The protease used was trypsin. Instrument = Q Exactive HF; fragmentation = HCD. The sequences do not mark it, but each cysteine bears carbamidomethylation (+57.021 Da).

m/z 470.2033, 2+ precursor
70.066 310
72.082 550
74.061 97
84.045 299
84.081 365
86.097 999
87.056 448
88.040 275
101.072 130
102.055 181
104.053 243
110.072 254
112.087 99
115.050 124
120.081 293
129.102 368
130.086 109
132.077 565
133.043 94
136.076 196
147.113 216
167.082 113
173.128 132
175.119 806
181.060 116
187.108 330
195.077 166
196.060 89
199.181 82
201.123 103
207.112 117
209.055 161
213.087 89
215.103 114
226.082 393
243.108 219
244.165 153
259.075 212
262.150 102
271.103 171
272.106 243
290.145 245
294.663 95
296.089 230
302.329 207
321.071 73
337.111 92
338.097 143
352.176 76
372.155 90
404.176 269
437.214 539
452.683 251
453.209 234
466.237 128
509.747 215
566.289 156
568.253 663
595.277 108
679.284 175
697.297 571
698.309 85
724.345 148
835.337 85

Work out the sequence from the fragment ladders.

The 2+ precursor ion, m/z 470.2033, has neutral mass 938.392 Da.

y series | from C-terminus | start H2O + H+ (19.018):
y1 175.119: +156.101 = R
y2 290.145: +115.026 = D
y3 437.214: +147.069 = F
y4 568.253: +131.039 = M
y5 697.297: +129.044 = E
Last y ion to whole peptide (MH+): 242.10 = tentatively N + Q, order unknown

b series read N-terminus first; origin at a proton (1.007):
b2 243.108: +242.101 = tentatively N + Q, order unknown
b3 372.155: +129.047 = E

These steps get as far as [242.101 Da]EMFDR, leaving the gaps open.

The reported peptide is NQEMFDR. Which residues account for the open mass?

Gap 242.101 -> NQ (242.102)
The peptide's calculated mass is 938.392 Da.

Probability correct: 0.99
Labelled peaks:
84.045 imm(E-18)
87.056 a1
88.040 imm(D)
101.072 imm(Q)
102.055 imm(E)
104.053 imm(M)
112.087 imm(R-17)
120.081 imm(F)
175.119 y1
226.082 b2-17
243.108 b2
290.145 y2
372.155 b3
404.176 y6-18^2
437.214 y3
568.253 y4
679.284 y5-18
697.297 y5